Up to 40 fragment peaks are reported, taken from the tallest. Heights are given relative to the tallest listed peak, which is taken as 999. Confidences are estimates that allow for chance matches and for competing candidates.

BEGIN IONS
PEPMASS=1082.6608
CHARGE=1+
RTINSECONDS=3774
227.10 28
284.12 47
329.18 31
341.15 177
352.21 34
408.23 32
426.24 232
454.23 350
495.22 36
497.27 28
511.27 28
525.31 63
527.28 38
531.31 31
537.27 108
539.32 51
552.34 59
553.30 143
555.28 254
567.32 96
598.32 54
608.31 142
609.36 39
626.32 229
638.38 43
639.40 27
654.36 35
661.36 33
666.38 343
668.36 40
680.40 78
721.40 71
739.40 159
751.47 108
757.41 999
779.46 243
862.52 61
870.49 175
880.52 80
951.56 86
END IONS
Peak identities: y6 (531.31), y8 +PE (757.41), y9 +L (870.49), b5 (552.34), b6 +G (609.36), b7 +G (666.38), b8 +I (779.46), b9 +T (880.52), b10 +A (951.56), y8-H2O (739.40), b9-H2O (862.52), a7 (638.38), a8 (751.47), internal PE (227.10), internal PEG (284.12), internal GGIT (329.18), internal PEGGI (454.23), internal PEGGIT (555.28)
Plausible peptides:
1. VLLPEGGITAI	0.99
Modifications: none
Chemical formula: C50H87N11O15
Error: +14.1 ppm
Matched intensity: 64%
Bond coverage: 8 of 10
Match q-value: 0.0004
Observed mass: 1081.654 Da
Order not shown by the fragments: V1-L2, P4-E5

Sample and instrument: The sample was prepared from Homo sapiens. Experimental condition: material: pancreatic islets; clinical group: non-diabetic donor; treatment: none (untreated); extract: HLA class I-bound peptides (W6/32 immunoprecipitation). Protease: none. The data come from timsTOF SCP.